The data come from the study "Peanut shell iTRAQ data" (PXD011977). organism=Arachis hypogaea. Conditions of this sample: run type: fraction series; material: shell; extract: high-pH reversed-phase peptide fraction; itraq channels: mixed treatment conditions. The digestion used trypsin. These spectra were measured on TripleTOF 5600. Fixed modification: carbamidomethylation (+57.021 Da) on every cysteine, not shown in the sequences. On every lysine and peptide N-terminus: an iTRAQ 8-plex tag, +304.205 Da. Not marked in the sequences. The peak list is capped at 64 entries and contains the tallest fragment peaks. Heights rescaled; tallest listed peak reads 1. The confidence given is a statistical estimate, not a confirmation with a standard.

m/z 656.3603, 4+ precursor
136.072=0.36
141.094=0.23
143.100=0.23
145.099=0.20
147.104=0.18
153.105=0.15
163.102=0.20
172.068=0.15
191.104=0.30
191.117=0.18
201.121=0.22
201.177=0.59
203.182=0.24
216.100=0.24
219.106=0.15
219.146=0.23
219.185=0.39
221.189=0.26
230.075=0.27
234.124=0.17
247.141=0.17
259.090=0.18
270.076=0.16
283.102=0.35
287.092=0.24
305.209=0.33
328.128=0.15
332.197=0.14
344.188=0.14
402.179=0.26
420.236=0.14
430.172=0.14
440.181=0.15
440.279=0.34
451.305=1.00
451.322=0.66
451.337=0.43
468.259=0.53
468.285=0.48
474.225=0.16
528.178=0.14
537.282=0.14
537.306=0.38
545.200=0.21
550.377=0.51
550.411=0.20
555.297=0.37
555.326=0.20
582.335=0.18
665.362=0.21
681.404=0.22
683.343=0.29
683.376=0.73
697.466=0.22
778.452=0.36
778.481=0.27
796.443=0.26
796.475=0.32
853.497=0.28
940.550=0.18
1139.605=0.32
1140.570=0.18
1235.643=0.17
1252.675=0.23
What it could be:
#1 YSQLGNDGLLAFVENFVK - very likely
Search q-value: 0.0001 | Precursor neutral mass: 2621.412 Da | Stretches of unproven order: G5-L9, L10-V13, E14-N15
Annotation:
b3: 683.376
y1: 451.322
y2: 550.377
b1: 468.285
b2-H2O: 537.306
b2: 555.297
b4-H2O: 778.452
a1: 440.279
b4: 796.443
b9: 1252.675
y3: 697.466
b3-H2O: 665.362
y5: 940.550
b9-NH3: 1235.643
internal LAF: 332.197